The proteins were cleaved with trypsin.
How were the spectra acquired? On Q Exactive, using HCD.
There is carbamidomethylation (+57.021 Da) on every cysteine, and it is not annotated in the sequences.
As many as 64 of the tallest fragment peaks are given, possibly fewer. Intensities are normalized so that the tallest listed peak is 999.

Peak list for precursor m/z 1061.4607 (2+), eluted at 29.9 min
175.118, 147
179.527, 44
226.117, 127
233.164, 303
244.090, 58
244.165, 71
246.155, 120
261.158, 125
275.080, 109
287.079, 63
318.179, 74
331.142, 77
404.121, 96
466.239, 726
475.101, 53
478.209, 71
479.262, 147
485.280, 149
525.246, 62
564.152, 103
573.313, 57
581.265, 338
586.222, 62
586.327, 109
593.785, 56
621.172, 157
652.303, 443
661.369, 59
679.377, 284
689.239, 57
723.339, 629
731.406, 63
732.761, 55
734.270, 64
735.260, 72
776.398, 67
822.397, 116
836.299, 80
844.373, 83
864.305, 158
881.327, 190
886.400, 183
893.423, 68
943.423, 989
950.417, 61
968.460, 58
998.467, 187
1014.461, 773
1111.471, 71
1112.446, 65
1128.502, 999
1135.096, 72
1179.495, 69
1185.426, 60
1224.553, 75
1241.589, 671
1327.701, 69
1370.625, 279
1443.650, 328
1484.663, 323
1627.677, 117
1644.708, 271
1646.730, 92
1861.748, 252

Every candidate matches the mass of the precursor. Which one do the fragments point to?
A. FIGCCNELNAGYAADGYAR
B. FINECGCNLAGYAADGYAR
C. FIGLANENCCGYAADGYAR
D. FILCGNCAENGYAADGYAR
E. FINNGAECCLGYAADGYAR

Which one? A, FIGCCNELNAGYAADGYAR. Ion types: b and y; matched: 20 for A, 14 for B, 12 for C, 11 for D and 11 for E.

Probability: 99%
Peak labels:
ion	m/z
y1	175.118
a2	233.164
internal NE	244.090
y2	246.155
b2	261.158
internal CN	275.080
b3	318.179
internal IGC	331.142
internal CNE	404.121
y4	466.239
b4	478.209
internal CCNE	564.152
y5	581.265
y6	652.303
y7	723.339
b6-H2O	734.270
b6-NH3	735.260
b7-NH3	864.305
b7	881.327
y8	886.400
y9	943.423
y10	1014.461
y11-NH3	1111.471
y11	1128.502
b10	1179.495
y12-NH3	1224.553
y12	1241.589
y13	1370.625
y14	1484.663
y15-NH3	1627.677
y15	1644.708
y17	1861.748